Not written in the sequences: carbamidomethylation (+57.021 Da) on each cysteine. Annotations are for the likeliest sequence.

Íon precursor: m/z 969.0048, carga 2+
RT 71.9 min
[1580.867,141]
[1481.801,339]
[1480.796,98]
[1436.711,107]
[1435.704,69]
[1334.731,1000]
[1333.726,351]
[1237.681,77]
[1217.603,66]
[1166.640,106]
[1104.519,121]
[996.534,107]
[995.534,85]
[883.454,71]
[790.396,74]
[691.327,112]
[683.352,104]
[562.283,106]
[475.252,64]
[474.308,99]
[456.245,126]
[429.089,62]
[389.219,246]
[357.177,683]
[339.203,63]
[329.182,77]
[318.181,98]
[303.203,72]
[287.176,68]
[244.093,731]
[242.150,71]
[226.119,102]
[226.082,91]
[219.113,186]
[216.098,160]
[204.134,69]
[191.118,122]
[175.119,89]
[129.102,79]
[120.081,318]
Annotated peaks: 120.081 [immonium F], 175.119 [y1], 216.098 [a2], 226.082 [b2-H2O], 244.093 [b2], 329.182 [a3], 357.177 [b3], 456.245 [b4], 683.352 [y5], 883.454 [y7], 996.534 [y8], 1166.640 [y10], 1237.681 [y11], 1333.726 [b13-H2O], 1334.731 [y12], 1480.796 [b14-H2O], 1481.801 [y13], 1580.867 [y14]
ID: NEIVFPAGILQ(+0.98)APFYTR
Reliability: high
Mods: deamidation on Q11
Precursor error: -7.4 ppm
Backbone bonds with an ion: 10 of 16

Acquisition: The sample under study is from Homo sapiens. The sample was digested using trypsin. The technique used to fragment the peptides was HCD.